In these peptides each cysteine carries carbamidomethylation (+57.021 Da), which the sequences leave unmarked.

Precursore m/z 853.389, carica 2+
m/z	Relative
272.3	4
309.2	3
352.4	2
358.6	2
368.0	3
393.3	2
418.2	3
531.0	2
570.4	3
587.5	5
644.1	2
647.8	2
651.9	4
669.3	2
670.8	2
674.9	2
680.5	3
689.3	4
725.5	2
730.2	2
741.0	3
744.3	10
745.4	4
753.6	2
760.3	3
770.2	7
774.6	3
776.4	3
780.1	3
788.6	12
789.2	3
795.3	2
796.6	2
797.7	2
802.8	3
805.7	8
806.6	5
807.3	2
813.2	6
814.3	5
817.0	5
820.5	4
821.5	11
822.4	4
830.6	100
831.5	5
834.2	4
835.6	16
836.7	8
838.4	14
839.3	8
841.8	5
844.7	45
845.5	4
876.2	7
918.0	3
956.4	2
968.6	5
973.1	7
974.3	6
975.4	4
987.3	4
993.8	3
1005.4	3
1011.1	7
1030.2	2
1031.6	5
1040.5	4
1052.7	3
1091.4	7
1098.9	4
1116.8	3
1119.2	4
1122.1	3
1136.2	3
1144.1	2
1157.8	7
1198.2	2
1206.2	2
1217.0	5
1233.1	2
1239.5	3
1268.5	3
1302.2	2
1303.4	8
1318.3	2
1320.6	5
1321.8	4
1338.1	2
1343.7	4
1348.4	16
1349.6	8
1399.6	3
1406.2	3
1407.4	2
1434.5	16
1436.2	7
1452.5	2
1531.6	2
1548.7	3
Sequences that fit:
#1 SNRPS(fo)YGQNSGGSNPR - 0.80
Neutral mass: 1704.763 Da
Peaks accounted for:
y8 788.6
y13 1348.4
b13 1320.6
b14 1434.5
b15 1531.6
y8-H2O 770.2
y10-NH3 956.4
b13-NH3 1303.4
y14-H2O++ or y14-NH3++ 744.3
p-H2O++ 844.7
b13 isotope 1321.8

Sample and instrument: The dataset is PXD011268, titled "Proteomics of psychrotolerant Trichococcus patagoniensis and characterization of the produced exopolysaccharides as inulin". The sample analysed here came from Trichococcus patagoniensis. Cells lysed by French press; 40 µg protein run briefly on SDS gel, Coomassie stained, reduced and carbamidomethylated, cut into 4 slices, in-gel trypsin digestion; nanoLC–LTQ-Orbitrap XL MS/MS. Experimental condition: strain: DSM 18806T; material: cells; treatment: growth at 30 °C; extract: French press lysate, in-gel tryptic digest; fraction: gel slice a. Digestion: trypsin. The experiment used CID for fragmentation. Low-resolution MS/MS; allow 0.5 m/z on fragment masses.